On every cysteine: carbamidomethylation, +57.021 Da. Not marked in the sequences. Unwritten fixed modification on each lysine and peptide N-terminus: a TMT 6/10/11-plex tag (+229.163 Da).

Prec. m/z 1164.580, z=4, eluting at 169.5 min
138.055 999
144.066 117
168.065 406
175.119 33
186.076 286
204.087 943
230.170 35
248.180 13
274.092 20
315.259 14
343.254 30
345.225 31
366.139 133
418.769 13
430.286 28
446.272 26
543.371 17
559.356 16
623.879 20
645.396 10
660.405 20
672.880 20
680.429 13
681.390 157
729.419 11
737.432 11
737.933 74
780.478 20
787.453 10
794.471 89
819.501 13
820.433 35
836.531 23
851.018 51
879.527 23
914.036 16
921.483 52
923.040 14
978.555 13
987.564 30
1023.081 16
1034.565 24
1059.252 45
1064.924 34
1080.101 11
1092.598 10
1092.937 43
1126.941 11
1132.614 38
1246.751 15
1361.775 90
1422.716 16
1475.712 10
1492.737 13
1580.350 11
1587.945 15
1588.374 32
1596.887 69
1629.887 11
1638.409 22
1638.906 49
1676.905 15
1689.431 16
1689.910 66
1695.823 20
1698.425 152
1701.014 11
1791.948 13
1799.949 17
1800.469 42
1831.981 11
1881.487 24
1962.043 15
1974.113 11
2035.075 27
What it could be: {"LSLHRPALEDLLLGSEAN[Glycan:HexNAc4Hex4]LTCTLTGLR at M+2": "90%"}
Modifications: an N-glycan of composition HexNAc4Hex4 on N18; Monoisotopic mass: 4652.2827 Da; Bonds covered: 22 of 26; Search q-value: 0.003; Precursor neutral mass: 4654.291 Da (M+2 peak); Stretches of unproven order: P6-E9, G25-L26
Labelled peaks:
m/z 138.06: HexNAc fragment
m/z 144.07: HexNAc fragment
m/z 168.07: HexNAc-2H2O
m/z 175.12: y1
m/z 186.08: HexNAc-H2O
m/z 204.09: HexNAc
m/z 230.17: cleaved tag
m/z 315.26: a1
m/z 343.25: b1
m/z 345.23: y3
m/z 366.14: HexHexNAc
m/z 418.77: b5++
m/z 430.29: b2
m/z 446.27: y4
m/z 543.37: b3
m/z 559.36: y5
m/z 623.88: b9++
m/z 660.41: y6
m/z 672.88: b10-NH3++
m/z 680.43: b4
m/z 681.39: b10++
m/z 729.42: b11-NH3++
m/z 737.93: b11++
m/z 794.47: b12++
m/z 819.50: b5-NH3
m/z 820.43: y7
m/z 836.53: b5
m/z 851.02: b13++
m/z 879.53: b14++
m/z 914.04: b15-H2O++
m/z 921.48: y8
m/z 923.04: b15++
m/z 978.56: b16-H2O++
m/z 987.56: b16++
m/z 1023.08: b17++
m/z 1034.57: y9
m/z 1064.92: Y0+++
m/z 1080.10: b18++
m/z 1132.61: Y1+++
m/z 1246.75: b9
m/z 1361.78: b10
m/z 1475.71: y14-NH3
m/z 1492.74: y14
m/z 1587.95: b12
m/z 1596.89: Y0++
m/z 1698.43: Y1++
m/z 1701.01: b13
m/z 1799.95: Y2++
m/z 1831.98: y17
m/z 1974.11: b16

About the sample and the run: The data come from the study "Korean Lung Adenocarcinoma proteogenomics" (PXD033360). Biological source: Homo sapiens. Sample details: material: lung tissue; clinical group: never-smoker lung adenocarcinoma without EGFR or ALK alteration; extract: tryptic peptides, high-pH reversed-phase fraction, global proteome; fraction: 1. Protease for the digest: trypsin. Fragmentation was carried out by HCD, with Q Exactive as the instrument.